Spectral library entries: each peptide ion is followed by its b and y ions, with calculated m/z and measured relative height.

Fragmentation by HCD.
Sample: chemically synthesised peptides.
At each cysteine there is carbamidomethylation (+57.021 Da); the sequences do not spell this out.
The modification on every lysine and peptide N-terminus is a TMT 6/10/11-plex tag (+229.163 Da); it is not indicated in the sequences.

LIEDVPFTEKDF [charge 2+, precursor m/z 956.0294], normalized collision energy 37
343.2543 53 b1; 456.3383 23 b2; 585.3809 14 b3; 638.3711 16 y3; 700.4079 100 b4
767.4137 7 y4; 799.4763 26 b5; 815.9764 3 b10^2+; 868.4614 9 y5; 873.4899 8 b11^2+
896.5291 2 b6; 1015.5298 3 y6; 1043.5974 2 b7; 1112.5825 34 y7; 1144.6451 1 b8
1211.6510 11 y8; 1273.6877 2 b9; 1326.6779 3 y9; 1455.7205 5 y10; 1568.8046 3 y11

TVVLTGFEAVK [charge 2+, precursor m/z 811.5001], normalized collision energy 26
331.2179 37 b1; 376.2757 100 y1; 430.2863 52 b2; 475.3441 24 y2; 529.3547 81 b3
546.3813 52 y3; 642.4388 78 b4; 675.4238 24 y4; 743.4865 64 b5; 800.5079 17 b6
822.4922 17 y5; 879.5137 65 y6; 947.5764 20 b7; 980.5614 76 y7; 1076.6189 34 b8
1093.6455 54 y8; 1147.6560 23 b9; 1192.7139 40 y9; 1246.7245 37 b10; 1291.7823 20 y10

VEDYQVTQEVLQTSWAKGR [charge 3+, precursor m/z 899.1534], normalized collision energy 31
175.1190 15 y1; 232.1404 12 y2; 295.2028 1 y3^2+; 329.2386 22 b1; 330.7213 3 y4^2+
423.7610 3 y5^2+; 458.2812 19 b2; 467.2770 6 y6^2+; 517.8008 6 y7^2+; 573.3082 100 b3
581.8301 9 y8^2+; 589.3983 6 y3; 638.3722 15 y9^2+; 660.4354 12 y4; 687.9064 12 y10^2+
736.3715 46 b4; 752.4277 6 y11^2+; 816.4570 6 y12^2+; 846.5147 9 y5; 864.4301 91 b5
866.9808 18 y13^2+